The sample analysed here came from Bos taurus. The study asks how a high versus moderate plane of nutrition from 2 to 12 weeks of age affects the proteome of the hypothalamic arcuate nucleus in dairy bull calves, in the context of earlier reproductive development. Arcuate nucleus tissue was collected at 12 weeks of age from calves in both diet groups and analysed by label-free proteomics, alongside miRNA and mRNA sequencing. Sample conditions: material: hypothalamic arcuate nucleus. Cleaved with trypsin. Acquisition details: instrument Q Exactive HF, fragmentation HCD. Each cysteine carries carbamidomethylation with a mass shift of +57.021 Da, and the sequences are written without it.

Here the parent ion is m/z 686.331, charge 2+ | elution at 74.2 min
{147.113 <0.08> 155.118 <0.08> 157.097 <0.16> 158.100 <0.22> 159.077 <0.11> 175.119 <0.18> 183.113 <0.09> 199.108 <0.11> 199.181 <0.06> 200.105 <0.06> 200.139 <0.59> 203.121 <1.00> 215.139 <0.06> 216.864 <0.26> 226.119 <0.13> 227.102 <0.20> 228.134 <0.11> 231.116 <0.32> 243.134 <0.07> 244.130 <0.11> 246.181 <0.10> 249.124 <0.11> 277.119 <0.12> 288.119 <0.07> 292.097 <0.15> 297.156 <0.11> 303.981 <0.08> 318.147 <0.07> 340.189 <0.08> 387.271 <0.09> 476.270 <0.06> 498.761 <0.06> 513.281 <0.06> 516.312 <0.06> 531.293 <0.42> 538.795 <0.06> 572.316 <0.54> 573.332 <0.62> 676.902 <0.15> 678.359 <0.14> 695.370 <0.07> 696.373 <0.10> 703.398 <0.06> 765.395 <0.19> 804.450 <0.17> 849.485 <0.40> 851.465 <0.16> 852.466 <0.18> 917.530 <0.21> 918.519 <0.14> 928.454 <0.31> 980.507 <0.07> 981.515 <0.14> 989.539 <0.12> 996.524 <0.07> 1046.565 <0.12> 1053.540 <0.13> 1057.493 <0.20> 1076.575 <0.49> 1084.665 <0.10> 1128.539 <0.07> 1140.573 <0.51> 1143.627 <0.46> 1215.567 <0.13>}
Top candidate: GVSAEYSFPTWK - 99%
Chemical formula: C65H90N14O19
Calculated monoisotopic mass: 1370.6507 Da
Share of listed intensity explained: 18%
Cleavages seen: 8 of 11
Source protein: Sorting and assembly machinery component 50 homolog (SAMM50, Q2HJ55)
Residues: 210-221
Order taken from the database: G1-V2, P9-W11
Ion assignments:
- y1+, 147.113
- b2+, 157.097
- b3-H2O+, 226.119
- b3+, 244.130
- b4-H2O+, 297.156
- y4-H2O+, 513.281
- y4+, 531.293
- y5+, 678.359
- y6+, 765.395
- y7+, 928.454
- y8+, 1057.493
- y9+, 1128.539
- y10+, 1215.567
Likely interfering peptide: NLPEITNITEVK (2+), giving b2+ 228.134, y2+ 246.181, y4+ 476.270, y6+ 703.398, y7+ 804.450, y8+ 917.530, y10+ 1143.627